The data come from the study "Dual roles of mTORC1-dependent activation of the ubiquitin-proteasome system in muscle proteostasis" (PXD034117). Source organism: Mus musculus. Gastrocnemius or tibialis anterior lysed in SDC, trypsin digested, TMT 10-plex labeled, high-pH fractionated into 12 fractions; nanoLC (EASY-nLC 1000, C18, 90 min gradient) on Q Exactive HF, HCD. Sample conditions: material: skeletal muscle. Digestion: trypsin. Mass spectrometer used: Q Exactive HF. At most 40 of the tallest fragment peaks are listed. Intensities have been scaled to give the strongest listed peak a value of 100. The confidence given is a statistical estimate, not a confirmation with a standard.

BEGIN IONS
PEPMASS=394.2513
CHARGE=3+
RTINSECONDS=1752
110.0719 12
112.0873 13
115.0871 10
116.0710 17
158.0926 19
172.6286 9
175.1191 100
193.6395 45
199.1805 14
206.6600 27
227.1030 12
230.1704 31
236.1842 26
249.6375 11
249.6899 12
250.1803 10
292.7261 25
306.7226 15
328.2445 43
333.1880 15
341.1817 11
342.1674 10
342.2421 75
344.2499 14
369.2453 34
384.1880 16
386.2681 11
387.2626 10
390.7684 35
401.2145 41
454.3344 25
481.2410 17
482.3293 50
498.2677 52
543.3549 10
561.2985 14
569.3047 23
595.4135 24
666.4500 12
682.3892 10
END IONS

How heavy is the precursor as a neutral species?
1179.732 Da = 3 × (m/z − 1.00728).

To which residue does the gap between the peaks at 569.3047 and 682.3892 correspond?
That is a gap of 113.0845, so it matches leucine or isoleucine (L/I) (residue mass 113.0841).

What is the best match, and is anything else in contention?
- [+229.1629]-RIIAPPER (confidence 99%)

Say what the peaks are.
112.0873 → R-NH3 immonium
158.0926 → y1-NH3
175.1191 → y1
193.6395 → b1++
227.1030 → PE internal
230.1704 → intact tag
249.6375 → y4++
250.1803 → b2++
306.7226 → b3++
333.1880 → y6-NH3++
342.2421 → b4++
384.1880 → y3-NH3
386.2681 → b1
390.7684 → b5++
401.2145 → y3
481.2410 → y4-NH3
482.3293 → b2-NH3
498.2677 → y4
569.3047 → y5
595.4135 → b3-NH3
666.4500 → b4-NH3
682.3892 → y6

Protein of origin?
Capping protein inhibiting regulator of actin like (Cracdl, E9Q3M9), residues 476 to 483.

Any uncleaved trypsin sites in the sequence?
Yes, 1; the enzyme did not cut after R1.